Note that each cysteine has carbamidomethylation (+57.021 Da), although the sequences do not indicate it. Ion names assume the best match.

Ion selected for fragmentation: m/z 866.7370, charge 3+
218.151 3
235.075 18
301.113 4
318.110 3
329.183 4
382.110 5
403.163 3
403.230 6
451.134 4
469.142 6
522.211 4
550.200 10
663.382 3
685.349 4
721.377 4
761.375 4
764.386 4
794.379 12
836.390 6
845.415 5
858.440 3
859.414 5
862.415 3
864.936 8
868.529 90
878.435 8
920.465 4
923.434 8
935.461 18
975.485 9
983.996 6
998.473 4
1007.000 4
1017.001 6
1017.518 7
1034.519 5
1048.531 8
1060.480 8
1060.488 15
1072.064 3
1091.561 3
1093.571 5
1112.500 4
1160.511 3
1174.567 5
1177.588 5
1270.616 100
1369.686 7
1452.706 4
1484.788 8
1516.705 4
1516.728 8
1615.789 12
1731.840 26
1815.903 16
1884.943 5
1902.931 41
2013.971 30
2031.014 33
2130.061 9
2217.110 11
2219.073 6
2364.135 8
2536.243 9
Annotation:
301.113: int(GNE)
382.110: b3
451.134: b4-H2O
469.142: b4
550.200: b5-H2O
685.349: y12²⁺
794.379: y7
864.936: y15²⁺
1007.000: y18-H2O²⁺
1060.480: y9
1174.567: y21²⁺
1270.616: y11
1369.686: y12
1516.728: y13
1615.789: y14
1815.903: y16
1884.943: y17-H2O
1902.931: y17
2013.971: y18-NH3
2031.014: y18
2130.061: y19
2217.110: y20
Assignment: SM[Dioxidation]MSVQSSLVM[Oxidation]VPIHEFGNEATR 0.70 or SMM[Dioxidation]SVQSSLVM[Oxidation]VPIHEFGNEATR 0.15

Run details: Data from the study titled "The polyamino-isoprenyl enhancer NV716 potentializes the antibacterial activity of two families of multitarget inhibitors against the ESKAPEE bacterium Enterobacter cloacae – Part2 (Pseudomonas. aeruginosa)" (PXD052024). The sample was prepared from Pseudomonas aeruginosa BWHPSA046. Target proteins of the cyclophostin/cyclipostin analog inhibitor probe CyC32yne were captured from a total lysate of Pseudomonas aeruginosa PAO1 by click-chemistry activity-based protein profiling. Probe-treated lysate was compared with a DMSO control lysate by label-free proteomics. Lysate (1 mg/mL) incubated with CyC32yne 200 µM or DMSO overnight; click reaction with desthiobiotin-PEG3-azide; acetone precipitation; streptavidin enrichment; in-gel trypsin digestion; nanoLC-MS/MS on Q Exactive Plus (HCD). The sample: strain: PAO1; material: total cell lysate; extract: streptavidin enrichment of desthiobiotin-clicked proteins. Proteolytic enzyme: trypsin. Tandem mass spectra were obtained on Q Exactive Plus. These are deconvoluted peaks, so an ion of higher charge, the precursor included, can appear at its 1+ m/z.